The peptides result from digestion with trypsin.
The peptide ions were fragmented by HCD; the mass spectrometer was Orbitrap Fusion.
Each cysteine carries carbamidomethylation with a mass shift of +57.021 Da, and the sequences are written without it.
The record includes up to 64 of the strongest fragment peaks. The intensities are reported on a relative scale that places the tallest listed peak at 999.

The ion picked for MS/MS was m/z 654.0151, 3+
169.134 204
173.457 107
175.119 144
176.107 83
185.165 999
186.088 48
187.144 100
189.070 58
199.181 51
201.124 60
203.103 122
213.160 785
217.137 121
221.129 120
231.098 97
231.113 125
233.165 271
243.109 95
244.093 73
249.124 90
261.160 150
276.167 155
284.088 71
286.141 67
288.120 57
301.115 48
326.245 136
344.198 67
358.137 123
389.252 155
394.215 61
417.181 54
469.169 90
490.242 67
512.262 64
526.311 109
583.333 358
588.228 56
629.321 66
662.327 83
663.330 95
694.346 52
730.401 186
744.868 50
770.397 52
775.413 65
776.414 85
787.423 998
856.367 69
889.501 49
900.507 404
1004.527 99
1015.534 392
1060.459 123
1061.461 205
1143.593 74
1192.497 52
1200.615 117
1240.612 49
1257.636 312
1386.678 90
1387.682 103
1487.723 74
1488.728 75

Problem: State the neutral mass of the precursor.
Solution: 1959.023 Da, i.e. (m/z − 1.00728) × 3.

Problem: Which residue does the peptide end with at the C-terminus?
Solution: It is arginine (R).

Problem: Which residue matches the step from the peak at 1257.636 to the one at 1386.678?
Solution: The interval measures 129.042 and matches glutamate (E), residue mass 129.043.

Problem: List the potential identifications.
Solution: VIIFTEGGQDIGFGHLTR
Confidence: near certain
Competing matches: nothing close

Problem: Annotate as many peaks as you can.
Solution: y1+ (175.119), a2+ (185.165), internal-GQ (186.088), internal-TE-CO (203.103), b2+ (213.160), internal-FT-CO (221.129), internal-TE (231.098), internal-FT-H2O (231.113), internal-IF-CO (233.165), internal-GGQ (243.109), internal-QD (244.093), internal-FT (249.124), internal-IF (261.160), y2+ (276.167), internal-DIG (286.141), internal-TEG (288.120), internal-GQD (301.115), b3+ (326.245), internal-GGQD (358.137), y3+ (389.252), y7++ (394.215), y4+ (526.311), y5+ (583.333), y12++ (629.321), y6+ (730.401), y7-NH3+ (770.397), y7+ (787.423), y8+ (900.507), y9+ (1015.534), y10+ (1143.593), y11+ (1200.615), y12-NH3+ (1240.612), y12+ (1257.636), y13+ (1386.678), y13+ iso1 (1387.682), y14+ (1487.723), y14+ iso1 (1488.728)

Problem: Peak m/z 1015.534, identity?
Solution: You are looking at y9+ at m/z 1015.534, which corresponds to the last 9 residues (DIGFGHLTR), charge 1+.

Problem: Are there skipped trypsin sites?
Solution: No site was missed.

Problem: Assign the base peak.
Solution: m/z 185.165 is due to a2+, that is, the first 2 residues (VI), charge 1+, minus CO.

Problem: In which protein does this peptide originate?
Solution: UDP-2,4-diacetamido-2,4, 6-trideoxy-beta-L-altropyranose hydrolase (HMPREF0397_1944, D5RFF9), residues 6 to 23.